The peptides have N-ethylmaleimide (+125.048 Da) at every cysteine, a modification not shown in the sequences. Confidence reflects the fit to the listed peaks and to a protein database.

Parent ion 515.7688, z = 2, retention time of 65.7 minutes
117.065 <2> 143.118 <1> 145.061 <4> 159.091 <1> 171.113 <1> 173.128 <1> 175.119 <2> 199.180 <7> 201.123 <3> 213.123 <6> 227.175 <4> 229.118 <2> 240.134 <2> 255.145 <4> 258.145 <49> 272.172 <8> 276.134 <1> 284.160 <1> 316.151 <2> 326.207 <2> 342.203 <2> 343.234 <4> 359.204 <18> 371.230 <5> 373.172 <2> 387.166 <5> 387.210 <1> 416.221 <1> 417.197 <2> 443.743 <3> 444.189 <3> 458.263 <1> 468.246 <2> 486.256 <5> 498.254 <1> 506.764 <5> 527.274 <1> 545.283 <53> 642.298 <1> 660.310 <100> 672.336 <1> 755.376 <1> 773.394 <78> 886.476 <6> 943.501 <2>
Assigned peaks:
a2	117.065
int GL-CO	143.118
b2	145.061
imm. W	159.091
int GL	171.113
y1	175.119
int LL-CO	199.180
int LD-CO	201.123
int LL	227.175
int LD	229.118
b3-H2O	240.134
y2-NH3	255.145
b3	258.145
y2	272.172
int LLD	342.203
a4	343.234
y3	359.204
b4	371.230
y7^2	443.743
a5	458.263
b5-H2O	468.246
b5	486.256
precursor-H2O^2	506.764
y4-H2O	527.274
y4	545.283
y5-H2O	642.298
y5	660.310
b6	672.336
y6	773.394
y7	886.476
y8	943.501
Top candidate: SGLLDWSPR
Posterior probability: 99%
Molecular formula: C46H71N13O14
Calculated mass: 1029.5243 Da
Error: -1.3 ppm
Matched intensity: 92%
Backbone bonds with an ion: 8 of 8
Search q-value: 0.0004
Precursor neutral mass: 1029.523 Da
Residues the ladder does not order: none

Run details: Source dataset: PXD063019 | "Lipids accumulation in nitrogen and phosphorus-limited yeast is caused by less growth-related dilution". The study's record names Yarrowia lipolytica and Rhodotorula toruloides. Sample conditions: strain: IFO0880; material: cells; method: label-free data-dependent acquisition, Orbitrap Fusion Lumos. Protease: trypsin. Peptide fragmentation: HCD.